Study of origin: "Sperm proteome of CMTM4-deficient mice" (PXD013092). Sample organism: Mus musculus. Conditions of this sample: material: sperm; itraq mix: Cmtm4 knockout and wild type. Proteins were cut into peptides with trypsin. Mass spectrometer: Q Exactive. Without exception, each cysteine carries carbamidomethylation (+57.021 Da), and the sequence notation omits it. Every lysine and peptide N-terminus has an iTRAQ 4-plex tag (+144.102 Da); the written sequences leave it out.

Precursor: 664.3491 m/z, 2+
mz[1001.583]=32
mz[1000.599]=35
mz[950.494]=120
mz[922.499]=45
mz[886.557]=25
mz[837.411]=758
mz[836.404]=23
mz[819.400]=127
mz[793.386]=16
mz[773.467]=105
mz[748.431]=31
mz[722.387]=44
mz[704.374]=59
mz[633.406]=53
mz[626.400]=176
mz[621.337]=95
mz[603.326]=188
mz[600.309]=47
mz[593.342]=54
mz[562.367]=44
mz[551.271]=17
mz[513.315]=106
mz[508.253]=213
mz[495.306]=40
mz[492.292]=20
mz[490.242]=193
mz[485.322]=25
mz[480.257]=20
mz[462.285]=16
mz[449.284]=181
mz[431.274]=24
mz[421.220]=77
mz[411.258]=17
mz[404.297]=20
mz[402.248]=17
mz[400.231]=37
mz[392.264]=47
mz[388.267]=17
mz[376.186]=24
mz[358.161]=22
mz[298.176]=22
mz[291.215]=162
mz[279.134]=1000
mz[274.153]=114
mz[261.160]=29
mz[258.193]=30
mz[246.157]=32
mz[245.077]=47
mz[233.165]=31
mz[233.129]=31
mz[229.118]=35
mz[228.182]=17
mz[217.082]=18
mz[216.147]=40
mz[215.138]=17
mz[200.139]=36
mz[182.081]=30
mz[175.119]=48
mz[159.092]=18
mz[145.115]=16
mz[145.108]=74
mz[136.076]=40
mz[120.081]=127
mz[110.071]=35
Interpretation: EFSITDLVPY
Reliability: 0.99
Modifications: only the fixed ones
Backbone bonds with an ion: 9 of 9
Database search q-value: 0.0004
Taxon: Mus musculus
Peptide ends: one end was not made by the enzyme
Stretches of unproven order: none
Fragment assignments:
mz[1001.583]=32 "unassigned"
mz[1000.599]=35 "unassigned"
mz[950.494]=120 "b7"
mz[922.499]=45 "a7"
mz[886.557]=25 "unassigned"
mz[837.411]=758 "b6"
mz[836.404]=23 "unassigned"
mz[819.400]=127 "b6-H2O"
mz[793.386]=16 "unassigned"
mz[773.467]=105 "unassigned"
mz[748.431]=31 "unassigned"
mz[722.387]=44 "b5"
mz[704.374]=59 "b5-H2O"
mz[633.406]=53 "unassigned"
mz[626.400]=176 "unassigned"
mz[621.337]=95 "b4"
mz[603.326]=188 "b4-H2O"
mz[600.309]=47 "unassigned"
mz[593.342]=54 "a4"
mz[562.367]=44 "unassigned"
mz[551.271]=17 "unassigned"
mz[513.315]=106 "unassigned"
mz[508.253]=213 "b3"
mz[495.306]=40 "unassigned"
mz[492.292]=20 "unassigned"
mz[490.242]=193 "b3-H2O"
mz[485.322]=25 "unassigned"
mz[480.257]=20 "a3"
mz[462.285]=16 "unassigned"
mz[449.284]=181 "unassigned"
mz[431.274]=24 "unassigned"
mz[421.220]=77 "b2"
mz[411.258]=17 "unassigned"
mz[404.297]=20 "unassigned"
mz[402.248]=17 "unassigned"
mz[400.231]=37 "unassigned"
mz[392.264]=47 "unassigned"
mz[388.267]=17 "unassigned"
mz[376.186]=24 "unassigned"
mz[358.161]=22 "unassigned"
mz[298.176]=22 "unassigned"
mz[291.215]=162 "unassigned"
mz[279.134]=1000 "y2"
mz[274.153]=114 "b1"
mz[261.160]=29 "unassigned"
mz[258.193]=30 "unassigned"
mz[246.157]=32 "a1"
mz[245.077]=47 "unassigned"
mz[233.165]=31 "unassigned"
mz[233.129]=31 "unassigned"
mz[229.118]=35 "internal-DL"
mz[228.182]=17 "unassigned"
mz[217.082]=18 "internal-TD"
mz[216.147]=40 "unassigned"
mz[215.138]=17 "internal-IT"
mz[200.139]=36 "unassigned"
mz[182.081]=30 "y1"
mz[175.119]=48 "unassigned"
mz[159.092]=18 "unassigned"
mz[145.115]=16 "unassigned"
mz[145.108]=74 "tag ion"
mz[136.076]=40 "Y immonium"
mz[120.081]=127 "F immonium"
mz[110.071]=35 "unassigned"